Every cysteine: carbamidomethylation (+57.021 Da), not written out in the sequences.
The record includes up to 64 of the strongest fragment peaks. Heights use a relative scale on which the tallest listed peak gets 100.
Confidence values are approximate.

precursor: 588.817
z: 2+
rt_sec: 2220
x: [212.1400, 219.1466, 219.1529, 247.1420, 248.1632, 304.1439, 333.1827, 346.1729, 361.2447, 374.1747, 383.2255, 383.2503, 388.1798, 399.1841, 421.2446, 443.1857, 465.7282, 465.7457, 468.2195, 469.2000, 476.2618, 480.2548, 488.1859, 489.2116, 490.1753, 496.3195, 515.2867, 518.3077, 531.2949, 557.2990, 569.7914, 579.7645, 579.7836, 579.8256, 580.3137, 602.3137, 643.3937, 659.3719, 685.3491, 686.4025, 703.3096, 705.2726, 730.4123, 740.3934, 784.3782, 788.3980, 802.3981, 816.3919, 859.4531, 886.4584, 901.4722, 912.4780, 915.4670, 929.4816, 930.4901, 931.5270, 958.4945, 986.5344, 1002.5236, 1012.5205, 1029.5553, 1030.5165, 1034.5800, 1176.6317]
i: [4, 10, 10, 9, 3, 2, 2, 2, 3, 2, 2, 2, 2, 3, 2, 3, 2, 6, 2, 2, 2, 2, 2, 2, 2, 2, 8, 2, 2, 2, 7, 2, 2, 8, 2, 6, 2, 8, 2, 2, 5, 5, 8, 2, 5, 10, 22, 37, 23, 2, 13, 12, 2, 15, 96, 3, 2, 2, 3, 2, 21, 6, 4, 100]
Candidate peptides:
1. FVAEAYILTK with a sodium ion in place of a proton (+21.982 Da); the site is not settled	90%
Protein's organism: Caulobacter vibrioides
Peak labels: 1176.63 = parent; 930.49 = y_8; 816.39 = b_7; 859.45 = y_7; 1029.56 = y_9; 929.48 = b_8; 912.48 = y_8-H2O; 788.40 = a_7; 219.15 = a_2; 247.14 = b_2; 515.29 = y_9++; 1030.52 = b_9; 465.75 = y_8++; 703.31 = b_6; 1002.52 = a_9; 361.24 = y_3; 248.16 = y_2; 580.31 = parent-NH3++; 1012.52 = b_9-H2O; 469.20 = b_4

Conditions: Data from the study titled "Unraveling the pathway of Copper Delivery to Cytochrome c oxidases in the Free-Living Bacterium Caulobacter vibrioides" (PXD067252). Sample source (organism): Caulobacter vibrioides NA1000. The sample: strain: NA1000; material: whole cells. The peptides come from proteins digested with trypsin. What were the spectra measured on? timsTOF Pro.